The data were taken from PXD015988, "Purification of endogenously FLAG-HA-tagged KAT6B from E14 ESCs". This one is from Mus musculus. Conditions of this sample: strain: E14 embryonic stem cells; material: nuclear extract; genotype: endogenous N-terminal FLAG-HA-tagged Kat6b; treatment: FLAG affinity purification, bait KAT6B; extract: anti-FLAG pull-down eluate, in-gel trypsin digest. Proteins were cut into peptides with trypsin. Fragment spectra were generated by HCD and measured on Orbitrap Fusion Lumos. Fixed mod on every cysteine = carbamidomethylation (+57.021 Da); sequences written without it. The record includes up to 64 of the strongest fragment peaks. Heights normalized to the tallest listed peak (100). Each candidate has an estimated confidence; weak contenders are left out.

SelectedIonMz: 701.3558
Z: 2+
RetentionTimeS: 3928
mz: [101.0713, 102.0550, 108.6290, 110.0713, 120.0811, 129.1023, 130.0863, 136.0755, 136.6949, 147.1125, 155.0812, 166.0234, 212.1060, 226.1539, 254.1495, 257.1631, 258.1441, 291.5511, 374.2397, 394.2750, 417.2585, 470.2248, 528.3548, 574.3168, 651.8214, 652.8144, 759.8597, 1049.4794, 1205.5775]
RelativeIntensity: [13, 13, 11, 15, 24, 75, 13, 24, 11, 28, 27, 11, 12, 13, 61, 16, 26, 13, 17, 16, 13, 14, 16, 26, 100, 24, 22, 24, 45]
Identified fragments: [(147.1125, "y1 +K"), (374.2397, "y3 +VQ"), (574.3168, "y5 +AE"), (1205.5775, "y11"), (651.8214, "y12^2 +P"), (254.1495, "b3 +VPG"), (129.1023, "y1-H2O"), (130.0863, "y1-NH3"), (258.1441, "y2-NH3"), (226.1539, "a3"), (155.0812, "internal PG"), (470.2248, "internal PGVTD"), (101.0713, "imm Q"), (102.0550, "imm E")]
Sequence: VPGVTDCVAEVQK (99%)
Formula: C59H100N16O21S | Precursor error: +0.1 ppm | Bond coverage: 6 of 12 | Protein match: Bromodomain PHD finger transcription factor (Bptf, A2A654) | Taxon: Mus musculus | Residues whose order the peaks leave open: V4-V8, A9-E10, V11-Q12